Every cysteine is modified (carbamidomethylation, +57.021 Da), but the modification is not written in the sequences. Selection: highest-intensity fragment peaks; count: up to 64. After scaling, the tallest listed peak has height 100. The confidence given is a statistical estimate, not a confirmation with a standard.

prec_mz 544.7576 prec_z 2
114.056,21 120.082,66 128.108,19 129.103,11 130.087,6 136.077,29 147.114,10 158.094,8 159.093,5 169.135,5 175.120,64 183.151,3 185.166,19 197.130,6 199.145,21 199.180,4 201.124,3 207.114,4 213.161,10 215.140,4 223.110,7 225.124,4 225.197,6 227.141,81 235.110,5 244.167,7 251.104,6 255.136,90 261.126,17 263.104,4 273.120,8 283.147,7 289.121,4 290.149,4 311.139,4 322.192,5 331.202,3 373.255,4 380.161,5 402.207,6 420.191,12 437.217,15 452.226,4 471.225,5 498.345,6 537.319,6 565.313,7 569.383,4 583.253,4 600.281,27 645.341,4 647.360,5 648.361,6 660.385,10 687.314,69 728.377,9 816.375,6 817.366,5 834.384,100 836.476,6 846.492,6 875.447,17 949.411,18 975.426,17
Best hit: [+26.0157]-IDFSYFDR
Reliability: 85%
Modified residues: an acetaldehyde adduct on the N-terminus
Calculated mass: 1087.4975 Da
Explained intensity: 67%
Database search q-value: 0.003
Measured neutral mass: 1087.501 Da
Order not shown by the fragments: none
Explained peaks: y6 at 834.384, b2 at 255.136, a2 at 227.141, y5 at 687.314, Imm-F at 120.082, y1 at 175.120, Imm-Y at 136.077, y4 at 600.281, y7 at 949.411, y3 at 437.217, y3-NH3 at 420.191, y2-NH3 at 273.120, y1-NH3 at 158.094, internal SY-CO at 223.110, internal YF-CO at 283.147, y6-H2O at 816.375, internal SY at 251.104, b3 at 402.207, internal FS at 235.110, b4-H2O at 471.225, y2 at 290.149, y4-NH3 at 583.253, internal YF at 311.139, internal FS-CO at 207.114, internal DF at 263.104

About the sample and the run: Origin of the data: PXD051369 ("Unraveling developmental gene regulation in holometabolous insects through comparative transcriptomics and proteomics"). The specimen is from Bombyx mori. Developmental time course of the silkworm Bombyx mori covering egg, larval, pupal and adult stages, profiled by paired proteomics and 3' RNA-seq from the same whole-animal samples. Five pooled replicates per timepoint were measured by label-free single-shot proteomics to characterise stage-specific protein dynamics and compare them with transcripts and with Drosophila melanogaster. Sample conditions: material: whole animal; time: egg, freshly laid (white); stage: egg. Digest: trypsin. Fragmentation: HCD; instrument: Orbitrap Exploris 480.